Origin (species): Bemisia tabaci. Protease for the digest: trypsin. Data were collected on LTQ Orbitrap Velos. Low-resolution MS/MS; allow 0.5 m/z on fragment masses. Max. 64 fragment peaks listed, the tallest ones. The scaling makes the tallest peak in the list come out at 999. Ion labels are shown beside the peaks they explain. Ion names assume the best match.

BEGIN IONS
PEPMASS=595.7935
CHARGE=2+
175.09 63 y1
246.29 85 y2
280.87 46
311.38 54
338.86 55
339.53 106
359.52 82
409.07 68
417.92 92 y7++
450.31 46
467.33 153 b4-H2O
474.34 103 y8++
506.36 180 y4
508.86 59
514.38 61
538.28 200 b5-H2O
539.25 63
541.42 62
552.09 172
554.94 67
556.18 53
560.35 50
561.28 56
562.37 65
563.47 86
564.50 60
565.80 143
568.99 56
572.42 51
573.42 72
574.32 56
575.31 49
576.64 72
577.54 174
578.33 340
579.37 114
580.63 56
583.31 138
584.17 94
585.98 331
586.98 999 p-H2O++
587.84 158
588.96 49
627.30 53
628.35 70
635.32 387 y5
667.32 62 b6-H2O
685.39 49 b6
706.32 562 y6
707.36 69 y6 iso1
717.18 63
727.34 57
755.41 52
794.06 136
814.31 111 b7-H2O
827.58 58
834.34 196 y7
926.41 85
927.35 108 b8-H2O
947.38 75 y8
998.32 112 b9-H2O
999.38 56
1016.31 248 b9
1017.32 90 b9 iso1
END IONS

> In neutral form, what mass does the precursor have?
The value is 1189.572 Da, the product of (m/z − 1.00728) and 2.

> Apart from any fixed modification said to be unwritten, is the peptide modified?
Yes. To be listed: oxidation on M7.

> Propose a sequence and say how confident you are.
ENLQAEM[+15.9949]LAR (almost certain, 99%)

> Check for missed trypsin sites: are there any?
No, none.

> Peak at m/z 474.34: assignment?
The ion y8++ gives the peak at m/z 474.34; it corresponds to the last 8 residues (LQAEMLAR), charge 2+.

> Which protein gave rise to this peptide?
Lamin (BEMITA_LOCUS12440, A0A9P0F6I9), residues 200 to 209.

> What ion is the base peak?
The ion at m/z 586.98 is p-H2O++, corresponding to the whole peptide after loss of water.